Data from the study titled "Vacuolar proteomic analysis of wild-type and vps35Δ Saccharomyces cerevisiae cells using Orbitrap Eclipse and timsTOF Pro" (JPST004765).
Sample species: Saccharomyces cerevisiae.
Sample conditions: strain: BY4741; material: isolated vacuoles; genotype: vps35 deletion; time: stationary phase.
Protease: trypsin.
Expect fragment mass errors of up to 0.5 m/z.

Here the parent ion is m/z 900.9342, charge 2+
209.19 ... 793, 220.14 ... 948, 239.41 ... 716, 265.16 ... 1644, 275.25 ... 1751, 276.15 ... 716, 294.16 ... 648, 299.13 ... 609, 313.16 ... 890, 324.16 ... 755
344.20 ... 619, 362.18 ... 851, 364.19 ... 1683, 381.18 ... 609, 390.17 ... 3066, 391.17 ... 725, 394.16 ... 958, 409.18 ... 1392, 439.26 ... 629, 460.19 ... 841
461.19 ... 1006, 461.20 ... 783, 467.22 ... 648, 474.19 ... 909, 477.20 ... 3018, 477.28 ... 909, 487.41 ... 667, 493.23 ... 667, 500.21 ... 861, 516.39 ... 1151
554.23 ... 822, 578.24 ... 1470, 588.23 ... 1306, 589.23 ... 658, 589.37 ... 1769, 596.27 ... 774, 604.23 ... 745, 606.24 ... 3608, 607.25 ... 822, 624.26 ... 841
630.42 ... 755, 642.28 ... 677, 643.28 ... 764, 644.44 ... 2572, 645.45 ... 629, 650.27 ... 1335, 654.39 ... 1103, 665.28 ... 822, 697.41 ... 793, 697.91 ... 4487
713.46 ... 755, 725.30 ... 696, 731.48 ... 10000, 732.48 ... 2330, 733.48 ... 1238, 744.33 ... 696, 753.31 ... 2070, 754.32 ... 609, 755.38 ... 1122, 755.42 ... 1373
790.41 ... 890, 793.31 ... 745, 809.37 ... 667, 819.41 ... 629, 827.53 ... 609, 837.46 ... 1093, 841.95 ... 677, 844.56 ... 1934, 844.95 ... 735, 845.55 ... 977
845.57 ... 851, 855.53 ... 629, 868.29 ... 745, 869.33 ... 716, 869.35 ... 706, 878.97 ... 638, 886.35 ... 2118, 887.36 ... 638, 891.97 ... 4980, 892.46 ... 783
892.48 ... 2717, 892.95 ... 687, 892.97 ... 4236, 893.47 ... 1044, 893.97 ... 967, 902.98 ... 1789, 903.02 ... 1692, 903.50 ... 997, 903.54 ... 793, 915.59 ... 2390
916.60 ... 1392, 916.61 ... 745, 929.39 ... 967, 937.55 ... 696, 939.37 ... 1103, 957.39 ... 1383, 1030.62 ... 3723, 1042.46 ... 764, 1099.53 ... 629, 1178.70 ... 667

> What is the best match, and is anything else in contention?
EYDSEFDAISQQLKK 99%

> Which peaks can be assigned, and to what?
a2 265.16
y2 275.25
b3-18 390.17
a4 467.22
b4-18 477.20
y4 516.39
y10^2 589.37
a5 596.27
b5-18 606.24
b5-18 isotope 607.25
b5 624.26
y5 644.44
y5 isotope 645.45
y12^2 697.41
y6-18 713.46
y6 731.48
y6 isotope 732.48
b6-18 753.31
y7 844.56
b7-18 868.29
b7 886.35
b7 isotope 887.36
parent-18^2 891.97
y8 915.59
y8 isotope 916.60
a8 929.39
b8-18 939.37
b8 957.39
y9 1030.62
a9 1042.46

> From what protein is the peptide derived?
Uncharacterized glycosyl hydrolase YBR056W (YBR056W, P38081), residues 74 to 88.

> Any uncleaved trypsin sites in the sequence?
1 left uncut: after K14.

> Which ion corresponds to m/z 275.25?
m/z 275.25 is identified as y2, representing the last 2 residues (KK), charge 1+.

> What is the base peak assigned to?
m/z 731.48 = y6; the last 6 residues (SQQLKK), charge 1+.